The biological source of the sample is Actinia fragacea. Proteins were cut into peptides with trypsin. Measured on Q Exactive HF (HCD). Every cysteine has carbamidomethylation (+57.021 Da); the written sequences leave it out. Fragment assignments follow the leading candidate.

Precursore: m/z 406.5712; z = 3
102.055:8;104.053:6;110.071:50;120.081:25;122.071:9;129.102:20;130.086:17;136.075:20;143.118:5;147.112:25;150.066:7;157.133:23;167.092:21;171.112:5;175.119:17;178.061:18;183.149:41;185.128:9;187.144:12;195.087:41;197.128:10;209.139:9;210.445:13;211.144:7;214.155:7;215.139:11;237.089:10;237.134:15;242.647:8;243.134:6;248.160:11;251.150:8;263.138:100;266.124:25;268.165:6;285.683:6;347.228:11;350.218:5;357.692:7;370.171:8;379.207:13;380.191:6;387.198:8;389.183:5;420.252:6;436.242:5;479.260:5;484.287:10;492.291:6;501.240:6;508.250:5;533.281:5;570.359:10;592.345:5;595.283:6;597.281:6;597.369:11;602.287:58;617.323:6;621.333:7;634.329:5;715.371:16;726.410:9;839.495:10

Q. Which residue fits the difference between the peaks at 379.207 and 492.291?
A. Gap: 113.084 | Match: leucine or isoleucine (L/I) | Residue mass: 113.084

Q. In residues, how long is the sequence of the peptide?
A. The peptide is 11 residues long.

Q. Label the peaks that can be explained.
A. 110.071 -> immonium H, 195.087 -> b2, 147.112 -> y1, 266.124 -> b3, 167.092 -> a2, 129.102 -> y1-H2O, 130.086 -> y1-NH3, 379.207 -> b4, 597.369 -> y5, 248.160 -> y2, 347.228 -> y3, 484.287 -> y4, 839.495 -> y7, 726.410 -> y6, 102.055 -> immonium E, 242.647 -> y4++, 621.333 -> b6, 492.291 -> b5, 380.191 -> int EIH, 420.252 -> y7++, 436.242 -> b8++, 350.218 -> int IHV, 479.260 -> int EIHV

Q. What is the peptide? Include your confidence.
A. GHAILEIHVTK
How sure: 99%
Close rivals: none

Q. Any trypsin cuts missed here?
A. It has none.